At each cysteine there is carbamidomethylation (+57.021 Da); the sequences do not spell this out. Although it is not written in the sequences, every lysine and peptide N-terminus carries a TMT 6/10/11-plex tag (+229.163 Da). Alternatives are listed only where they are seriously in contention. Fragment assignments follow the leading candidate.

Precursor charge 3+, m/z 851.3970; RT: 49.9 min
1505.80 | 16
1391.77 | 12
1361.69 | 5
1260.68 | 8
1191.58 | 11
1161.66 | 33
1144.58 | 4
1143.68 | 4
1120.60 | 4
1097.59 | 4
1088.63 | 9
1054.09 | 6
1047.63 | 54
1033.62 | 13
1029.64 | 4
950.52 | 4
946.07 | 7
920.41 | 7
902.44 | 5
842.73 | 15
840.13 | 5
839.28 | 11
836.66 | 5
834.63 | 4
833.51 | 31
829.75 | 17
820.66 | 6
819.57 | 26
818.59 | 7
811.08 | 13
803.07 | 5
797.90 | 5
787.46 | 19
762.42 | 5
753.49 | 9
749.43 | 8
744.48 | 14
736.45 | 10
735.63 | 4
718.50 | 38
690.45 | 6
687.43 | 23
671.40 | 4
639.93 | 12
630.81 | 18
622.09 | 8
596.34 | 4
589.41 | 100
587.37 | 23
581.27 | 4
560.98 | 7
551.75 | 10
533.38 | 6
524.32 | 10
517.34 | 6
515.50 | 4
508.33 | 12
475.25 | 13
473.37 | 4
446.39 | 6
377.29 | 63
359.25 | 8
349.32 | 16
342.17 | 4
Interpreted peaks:
446.39,y4
533.38,y5 +S
749.43,y7 +SE
950.52,y9 +SN
1047.63,y10 +P
524.32,y10 2+
1161.66,y11 +N
1361.69,y13 +SL
762.42,b4
819.57,b5 +G
920.41,b6 +T
1033.62,b7 +L
1120.60,b8 +S
1191.58,b9 +A
639.93,b10 2+ +S
1391.77,b11 +L
1505.80,b12 +N
753.49,b12 2+
946.07,b16 2+
1054.09,b18 2+ +ES
1029.64,y10-H2O
1143.68,y11-H2O
1144.58,y11-NH3
1260.68,b10-H2O
687.43,b11-H2O 2+
836.66,b14-H2O 2+
744.48,b4-H2O or b12-H2O 2+
1088.63,b19-H2O 2+ or y21-H2O 2+
820.66,b5 isotope
Plausible peptides:
- ECDQGTLSASLNPSNSESSPSR | 99%
PTMs: only the fixed ones
Monoisotopic mass: 2551.1659 Da
Error: +1.3 ppm
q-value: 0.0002
Organism: Homo sapiens
Neutral mass: 2551.169 Da
Residues the ladder does not order: E1-Q4, S14-N15, S19-R22

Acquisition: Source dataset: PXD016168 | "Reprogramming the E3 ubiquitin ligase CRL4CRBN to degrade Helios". The sample was taken from Homo sapiens. Enzyme: trypsin. Fragmentation: CID; instrument: Orbitrap Fusion Lumos. Fragments were measured at unit resolution, so match them within 0.5 m/z.